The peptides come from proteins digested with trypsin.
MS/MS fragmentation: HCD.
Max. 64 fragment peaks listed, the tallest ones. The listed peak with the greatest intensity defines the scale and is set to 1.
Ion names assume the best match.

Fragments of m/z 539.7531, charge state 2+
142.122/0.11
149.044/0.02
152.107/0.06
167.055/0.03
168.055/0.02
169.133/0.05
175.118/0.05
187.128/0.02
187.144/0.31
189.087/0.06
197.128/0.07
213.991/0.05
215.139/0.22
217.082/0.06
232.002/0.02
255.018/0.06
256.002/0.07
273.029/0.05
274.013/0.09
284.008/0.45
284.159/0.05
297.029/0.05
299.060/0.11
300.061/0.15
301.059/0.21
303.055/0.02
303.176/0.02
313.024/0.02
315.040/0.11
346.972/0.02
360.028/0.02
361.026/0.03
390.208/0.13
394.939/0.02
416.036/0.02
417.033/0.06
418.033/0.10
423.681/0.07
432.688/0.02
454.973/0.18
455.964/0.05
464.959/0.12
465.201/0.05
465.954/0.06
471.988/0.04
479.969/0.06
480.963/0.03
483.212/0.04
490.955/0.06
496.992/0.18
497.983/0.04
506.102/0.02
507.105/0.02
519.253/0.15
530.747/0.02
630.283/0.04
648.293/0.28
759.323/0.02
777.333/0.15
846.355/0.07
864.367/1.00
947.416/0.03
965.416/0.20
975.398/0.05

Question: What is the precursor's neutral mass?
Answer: (m/z − 1.00728) × 2 = 1077.492 Da.

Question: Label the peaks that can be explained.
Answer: 864.367 is y(7), 187.144 is a(2), 648.293 is y(5), 215.139 is b(2), 965.416 is y(8), 777.333 is y(6), 519.253 is y(4), 390.208 is y(3), 846.355 is y(7)-H2O, 423.681 is y(7)-H2O²⁺, 197.128 is b(2)-H2O, 189.087 is internal TS, 217.082 is internal SE, 284.159 is b(3)-H2O, 175.118 is y(1), 630.283 is y(5)-H2O, 483.212 is y(8)²⁺, 530.747 is p-H2O²⁺, 759.323 is y(6)-H2O, 432.688 is y(7)²⁺, 303.176 is y(2)

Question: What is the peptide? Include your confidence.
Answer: LTSEEESQR [firm]

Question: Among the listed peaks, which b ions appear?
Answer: b2.

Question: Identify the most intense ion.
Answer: m/z 864.367: y(7), the last 7 residues (SEEESQR), charge 1+.

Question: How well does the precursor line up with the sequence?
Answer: Against the calculated m/z of 539.7542, the error is -2.0 ppm.

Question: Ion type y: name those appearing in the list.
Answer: y1, y2, y3, y4, y5, y6, y7 and y8.